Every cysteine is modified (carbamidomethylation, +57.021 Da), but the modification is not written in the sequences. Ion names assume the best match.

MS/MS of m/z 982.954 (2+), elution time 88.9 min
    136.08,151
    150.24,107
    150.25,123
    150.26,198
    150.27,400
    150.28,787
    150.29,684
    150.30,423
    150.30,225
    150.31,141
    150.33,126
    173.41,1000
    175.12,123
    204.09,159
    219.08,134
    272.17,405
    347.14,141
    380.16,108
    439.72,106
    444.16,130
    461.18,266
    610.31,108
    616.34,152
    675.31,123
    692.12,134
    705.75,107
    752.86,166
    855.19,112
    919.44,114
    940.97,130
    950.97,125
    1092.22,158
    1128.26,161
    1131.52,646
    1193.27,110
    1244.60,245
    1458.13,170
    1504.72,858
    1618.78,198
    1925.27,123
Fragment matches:
y1 175.12
y6 616.34
y11 1131.52
y12 1244.60
y14 1504.72
y14++ 752.86
y15 1618.78
b2 219.08
b4 347.14
b5 461.18
b5-NH3 444.16
Y immonium 136.08
Putative peptide: M[+15.9949]AGANPYLGEEAEGLAAER
Probability correct: 0.90
Modifications: oxidation on M1; Formula: C82H129N23O31S; Theoretical neutral mass: 1963.8946 Da; Matched intensity: 32%; Bonds covered: 7 of 18; From protein: T-box brain protein 1 (TBR1, Q16650); Location: 575-593; Measured neutral mass: 1963.893 Da

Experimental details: The biological material was derived from Homo sapiens. Proteins were digested with trypsin. Acquisition details: instrument Orbitrap Fusion, fragmentation HCD.